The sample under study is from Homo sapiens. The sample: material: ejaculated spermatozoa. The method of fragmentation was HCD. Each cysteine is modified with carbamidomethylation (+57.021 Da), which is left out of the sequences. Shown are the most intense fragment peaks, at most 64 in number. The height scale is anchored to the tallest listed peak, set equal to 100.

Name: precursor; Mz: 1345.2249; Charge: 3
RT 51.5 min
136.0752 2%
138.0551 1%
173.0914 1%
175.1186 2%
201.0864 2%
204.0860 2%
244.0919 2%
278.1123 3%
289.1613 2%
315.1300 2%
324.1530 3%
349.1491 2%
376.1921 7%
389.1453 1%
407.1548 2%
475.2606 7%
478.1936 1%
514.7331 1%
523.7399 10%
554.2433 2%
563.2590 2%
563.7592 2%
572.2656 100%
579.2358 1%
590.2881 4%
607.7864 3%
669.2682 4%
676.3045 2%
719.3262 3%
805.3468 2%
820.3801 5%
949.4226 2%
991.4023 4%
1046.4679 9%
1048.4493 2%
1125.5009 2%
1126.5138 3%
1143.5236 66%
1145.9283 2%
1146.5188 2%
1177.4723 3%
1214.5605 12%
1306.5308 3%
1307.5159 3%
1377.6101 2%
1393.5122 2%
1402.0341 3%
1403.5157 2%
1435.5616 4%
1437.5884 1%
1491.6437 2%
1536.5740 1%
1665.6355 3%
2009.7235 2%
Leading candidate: QDAGLAHEGEGEEETENNDSETAENYAPPETEDVSNR, probability 90%
Formula: C161H241N47O75; Monoisotopic mass: 4032.6489 Da; Mass error: +1.0 ppm; Matched intensity: 91%; Backbone bonds with an ion: 14 of 36; Protein: Sperm acrosome membrane-associated protein 1 (SPACA1, Q9HBV2); Location: 37-73
Interpreted peaks: 175.1186 y1, 289.1613 y2, 376.1921 y3, 475.2606 y4, 590.2881 y5, 719.3262 y6, 820.3801 y7, 949.4226 y8, 1046.4679 y9, 523.7399 y9^2+, 1143.5236 y10, 572.2656 y10^2+, 1214.5605 y11, 607.7864 y11^2+, 1377.6101 y12, 244.0919 b2, 315.1300 b3, 514.7331 y9-18^2+, 563.2590 y10-18^2+, 676.3045 b7-17, 805.3468 b8-17, 991.4023 b10-17, 1177.4723 b12-17, 1435.5616 b14-17, 1665.6355 b16-17, 1402.0341 b26-17^2+, 173.0914 TA internal, 201.0864 AE internal, 278.1123 NY internal, 324.1530 PPE internal, 349.1491 NYA internal, 389.1453 ENY-18 internal, 407.1548 ENY internal, 478.1936 AENY internal, 554.2433 PPETE internal, 669.2682 PPETED internal, 136.0752 imm(Y), 563.7592 y10-18^2+ isotope